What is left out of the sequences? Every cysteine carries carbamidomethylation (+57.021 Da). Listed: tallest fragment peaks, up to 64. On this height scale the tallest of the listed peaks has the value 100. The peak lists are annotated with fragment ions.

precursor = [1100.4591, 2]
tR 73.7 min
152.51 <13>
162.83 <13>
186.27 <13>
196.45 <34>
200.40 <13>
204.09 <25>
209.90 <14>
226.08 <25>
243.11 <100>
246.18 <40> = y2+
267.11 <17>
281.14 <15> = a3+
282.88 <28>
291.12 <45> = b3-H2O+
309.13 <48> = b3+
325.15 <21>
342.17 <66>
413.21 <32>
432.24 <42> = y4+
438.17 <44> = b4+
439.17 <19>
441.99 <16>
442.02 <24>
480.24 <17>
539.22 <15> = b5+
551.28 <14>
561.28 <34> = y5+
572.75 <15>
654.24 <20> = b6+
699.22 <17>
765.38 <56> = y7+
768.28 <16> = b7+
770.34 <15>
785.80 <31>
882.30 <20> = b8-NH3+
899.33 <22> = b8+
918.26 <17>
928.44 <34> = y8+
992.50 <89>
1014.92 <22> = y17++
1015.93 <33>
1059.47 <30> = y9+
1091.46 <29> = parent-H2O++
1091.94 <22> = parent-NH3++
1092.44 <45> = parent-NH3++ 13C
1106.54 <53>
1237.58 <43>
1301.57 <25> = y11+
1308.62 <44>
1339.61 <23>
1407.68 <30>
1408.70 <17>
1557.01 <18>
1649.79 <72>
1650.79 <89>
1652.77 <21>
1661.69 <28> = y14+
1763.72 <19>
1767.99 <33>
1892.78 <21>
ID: GNHETDNMNQMYGFEGEVK, probability 0.99
Mass error: +1.8 ppm
Cleavages seen: 13 of 18
Species: Sparus aurata

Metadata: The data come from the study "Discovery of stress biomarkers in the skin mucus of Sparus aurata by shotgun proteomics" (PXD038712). Species: Sparus aurata. Sample details: material: skin mucus; treatment: hypoxia. Proteins were proteolysed with trypsin. MS instrument: Q Exactive.